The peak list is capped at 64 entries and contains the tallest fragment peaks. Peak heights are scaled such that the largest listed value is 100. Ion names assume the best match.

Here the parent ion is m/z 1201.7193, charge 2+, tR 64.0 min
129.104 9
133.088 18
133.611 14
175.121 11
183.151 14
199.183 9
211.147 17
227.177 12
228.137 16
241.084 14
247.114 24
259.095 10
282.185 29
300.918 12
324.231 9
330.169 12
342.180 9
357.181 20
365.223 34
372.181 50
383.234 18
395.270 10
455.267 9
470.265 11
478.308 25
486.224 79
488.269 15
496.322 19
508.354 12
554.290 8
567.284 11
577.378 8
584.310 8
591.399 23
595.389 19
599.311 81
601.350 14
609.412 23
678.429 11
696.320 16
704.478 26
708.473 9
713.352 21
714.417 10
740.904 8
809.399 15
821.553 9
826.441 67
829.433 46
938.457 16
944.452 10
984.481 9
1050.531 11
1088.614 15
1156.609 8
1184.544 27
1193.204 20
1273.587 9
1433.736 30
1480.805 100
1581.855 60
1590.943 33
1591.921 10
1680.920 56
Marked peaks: 175.12: y1; 488.27: y4; 601.35: y5; 1156.61: y10; 1480.81: y13; 740.90: y13²⁺; 1581.86: y14; 1680.92: y15; 1088.61: y20²⁺; 227.18: b2; 324.23: b3; 508.35: b5; 609.41: b6; 821.55: b8; 584.31: y5-NH3; 591.40: b6-H2O; 704.48: b7-H2O; 199.18: a2; 1193.20: parent-NH3²⁺; 282.19: int. PLA; 342.18: int. NLN; 357.18: int. LNE; 383.23: int. PLAT; 395.27: int. LPLA; 595.39: int. PLATIV
Proposed peptide: LLPLATIVTPNLNEAQILANQR
Est. probability: 90%
PTMs: none
Molecular formula: C107H184N30O32
Calculated monoisotopic mass: 2401.3693 Da
Mass error: +22.8 ppm
Explained intensity: 39%
Bonds covered: 11 of 21
Peptide ends: one end was not made by the enzyme

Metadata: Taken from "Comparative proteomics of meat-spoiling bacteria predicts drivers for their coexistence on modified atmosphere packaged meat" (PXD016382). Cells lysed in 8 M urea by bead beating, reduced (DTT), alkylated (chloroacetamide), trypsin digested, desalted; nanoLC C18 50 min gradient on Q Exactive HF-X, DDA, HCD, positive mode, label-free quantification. The sample: material: bacterial cells; medium: meat simulation medium; time: exponential growth phase. The proteins had been digested by trypsin. The instrument in this experiment was Q Exactive HF-X; ions were fragmented by HCD.